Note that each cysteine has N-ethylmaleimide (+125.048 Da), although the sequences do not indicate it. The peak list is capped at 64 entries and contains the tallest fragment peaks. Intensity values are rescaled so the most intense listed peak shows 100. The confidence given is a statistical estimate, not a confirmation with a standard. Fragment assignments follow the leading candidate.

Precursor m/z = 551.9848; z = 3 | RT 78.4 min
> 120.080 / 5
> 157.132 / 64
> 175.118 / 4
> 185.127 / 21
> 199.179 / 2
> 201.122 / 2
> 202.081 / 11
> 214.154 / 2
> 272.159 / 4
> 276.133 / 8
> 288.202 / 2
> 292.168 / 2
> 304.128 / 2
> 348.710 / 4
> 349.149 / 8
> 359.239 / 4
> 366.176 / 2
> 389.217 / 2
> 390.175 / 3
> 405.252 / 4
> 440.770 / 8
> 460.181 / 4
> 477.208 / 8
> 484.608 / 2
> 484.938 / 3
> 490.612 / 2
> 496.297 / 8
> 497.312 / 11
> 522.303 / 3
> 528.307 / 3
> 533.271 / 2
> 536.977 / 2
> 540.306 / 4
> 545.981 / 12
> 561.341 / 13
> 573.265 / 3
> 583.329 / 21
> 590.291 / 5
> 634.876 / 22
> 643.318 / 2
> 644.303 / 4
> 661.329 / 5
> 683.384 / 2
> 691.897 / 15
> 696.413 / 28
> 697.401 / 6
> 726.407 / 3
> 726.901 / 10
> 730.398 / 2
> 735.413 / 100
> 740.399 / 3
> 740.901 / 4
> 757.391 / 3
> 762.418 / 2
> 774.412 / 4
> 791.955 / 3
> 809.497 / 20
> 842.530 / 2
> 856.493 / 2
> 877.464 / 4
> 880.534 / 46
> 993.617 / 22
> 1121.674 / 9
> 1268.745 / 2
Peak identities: y1+ = 175.118, y2+ = 288.202, y3+ = 359.239, y4+ = 496.297, y5+ = 583.329, y5++ = 292.168, y6+ = 696.413, y6++ = 348.710, y7+ = 809.497, y7++ = 405.252, y8+ = 880.534, y8++ = 440.770, y9+ = 993.617, y9++ = 497.312, y10+ = 1121.674, y10++ = 561.341, y11+ = 1268.745, y11++ = 634.876, y12++ = 691.897, y13++ = 735.413, y13+++ = 490.612, y14++ = 791.955, y14+++ = 528.307, b2+ = 185.127, b3+ = 272.159, b5+ = 533.271, b6+ = 661.329, b7+ = 774.412, y12-NH3++ = 683.384, y13-H2O++ = 726.407, y13-NH3++ = 726.901, b6-H2O+ = 643.318, b6-NH3+ = 644.303, b7-NH3+ = 757.391, a2+ = 157.132, p-H2O+++ = 545.981, LS internal = 201.122, SN internal = 202.081, FQ internal = 276.133, SNF internal = 349.149, FQI internal = 389.217, NFQ internal = 390.175, SNFQ internal = 477.208, immonium F = 120.080
Shortlist:
- ALSNFQIAILSHALR: 99%
Backbone bonds with an ion: 14 of 14
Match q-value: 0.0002
Measured neutral mass: 1652.933 Da
Order not shown by the fragments: none

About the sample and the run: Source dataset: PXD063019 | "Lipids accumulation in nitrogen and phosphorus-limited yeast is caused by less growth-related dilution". Organisms in this study: Yarrowia lipolytica and Rhodotorula toruloides. The sample: strain: IFO0880; material: cells; method: label-free data-dependent acquisition, Orbitrap Fusion Lumos. Digestion: trypsin. Fragmented using HCD.